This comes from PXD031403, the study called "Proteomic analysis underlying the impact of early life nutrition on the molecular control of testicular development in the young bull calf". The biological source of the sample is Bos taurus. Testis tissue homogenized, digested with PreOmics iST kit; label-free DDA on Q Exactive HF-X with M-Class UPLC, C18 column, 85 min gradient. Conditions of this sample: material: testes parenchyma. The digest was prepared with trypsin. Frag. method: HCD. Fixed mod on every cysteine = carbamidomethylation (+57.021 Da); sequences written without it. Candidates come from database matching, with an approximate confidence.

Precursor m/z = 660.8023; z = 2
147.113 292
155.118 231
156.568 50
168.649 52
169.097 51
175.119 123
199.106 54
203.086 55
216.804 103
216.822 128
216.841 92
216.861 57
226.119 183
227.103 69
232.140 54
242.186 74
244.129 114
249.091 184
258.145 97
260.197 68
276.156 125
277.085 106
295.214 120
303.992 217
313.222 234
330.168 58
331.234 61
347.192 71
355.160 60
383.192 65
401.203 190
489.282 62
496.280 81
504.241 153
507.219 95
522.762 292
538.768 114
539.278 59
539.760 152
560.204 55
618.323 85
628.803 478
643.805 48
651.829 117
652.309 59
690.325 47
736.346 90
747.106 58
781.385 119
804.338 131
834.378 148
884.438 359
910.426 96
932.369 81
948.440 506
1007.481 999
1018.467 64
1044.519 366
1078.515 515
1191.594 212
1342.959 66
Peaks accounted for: 147.113 (y1 +K), 276.156 (y2 +E), 347.192 (y3 +A), 507.219 (y4 +C), 834.378 (y7 +NNV), 1044.519 (y9 +PL), 522.762 (y9(2+)), 277.085 (b2 +M[Oxidation]E), 258.145 (y2-H2O), 330.168 (y3-NH3), 249.091 (a2), 628.803 (prec-CH4SO(2+))
Rank 1: M[Oxidation]EPLNNVCAEK
Certainty: almost certain
Mods: oxidation on M1; Chemical formula: C53H89N15O20S2; Calculated monoisotopic mass: 1319.5850 Da; Matched intensity: 25%; Cleavages seen: 6 of 10; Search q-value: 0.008; Source protein: Chloride channel CLIC-like protein 1 (CLCC1, Q1LZF8); Residues: 247-257; Precursor neutral mass: 1319.590 Da